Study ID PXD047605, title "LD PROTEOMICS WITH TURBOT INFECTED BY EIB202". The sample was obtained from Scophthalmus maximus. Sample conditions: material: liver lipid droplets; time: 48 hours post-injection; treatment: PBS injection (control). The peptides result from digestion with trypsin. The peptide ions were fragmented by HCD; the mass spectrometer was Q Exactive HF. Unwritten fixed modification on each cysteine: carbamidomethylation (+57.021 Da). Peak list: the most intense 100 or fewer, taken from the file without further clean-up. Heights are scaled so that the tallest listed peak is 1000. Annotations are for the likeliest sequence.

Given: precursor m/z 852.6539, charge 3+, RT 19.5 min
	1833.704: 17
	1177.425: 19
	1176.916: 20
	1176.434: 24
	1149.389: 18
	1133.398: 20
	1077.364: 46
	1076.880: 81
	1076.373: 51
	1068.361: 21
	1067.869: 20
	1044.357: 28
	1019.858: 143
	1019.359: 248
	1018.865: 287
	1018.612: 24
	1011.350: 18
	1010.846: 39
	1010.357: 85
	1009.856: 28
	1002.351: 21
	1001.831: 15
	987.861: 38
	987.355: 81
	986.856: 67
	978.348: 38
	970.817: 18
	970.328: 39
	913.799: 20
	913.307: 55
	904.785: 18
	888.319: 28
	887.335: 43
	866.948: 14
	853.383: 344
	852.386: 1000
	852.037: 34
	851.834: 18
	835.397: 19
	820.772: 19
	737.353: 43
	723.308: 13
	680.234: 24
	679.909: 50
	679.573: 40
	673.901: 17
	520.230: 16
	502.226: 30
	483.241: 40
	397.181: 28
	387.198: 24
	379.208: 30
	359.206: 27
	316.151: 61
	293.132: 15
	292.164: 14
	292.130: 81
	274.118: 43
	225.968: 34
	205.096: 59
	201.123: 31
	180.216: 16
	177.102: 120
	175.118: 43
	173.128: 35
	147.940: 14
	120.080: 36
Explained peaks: 175.12 y1, 483.24 y4, 887.34 y7, 1002.35 y8, 1149.39 y9, 820.77 y13++, 913.31 y15++, 970.33 y16++, 1018.87 y17++, 1076.37 y18++, 1176.43 y20++, 205.10 b2, 292.13 b3, 520.23 b5, 904.79 y15-NH3++, 986.86 y17-CH4SO++, 1009.86 y17-H2O++, 1010.36 y17-NH3++, 1067.87 y18-NH3++, 274.12 b3-H2O, 387.20 b4-H2O, 502.23 b5-H2O, 177.10 a2, 173.13 int. SL-CO, 201.12 int. SL, 316.15 int. SLD, 397.18 int. PNGQ, 120.08 imm(F), 293.13 b3 isotope, 987.36 y17-CH4SO++ isotope, 987.86 y17-CH4SO++ 2nd isotope, 1019.36 y17++ isotope, 1019.86 y17++ 2nd isotope, 1076.88 y18++ isotope
Rank 1: GFSLDPNGQSCEDM(ox)DECDGNHR 0.99
Mods: oxidation on M14; Monoisotopic mass: 2554.9384 Da; Precursor mass error: +0.6 ppm; Intensity explained: 49%; Bonds covered: 12 of 21; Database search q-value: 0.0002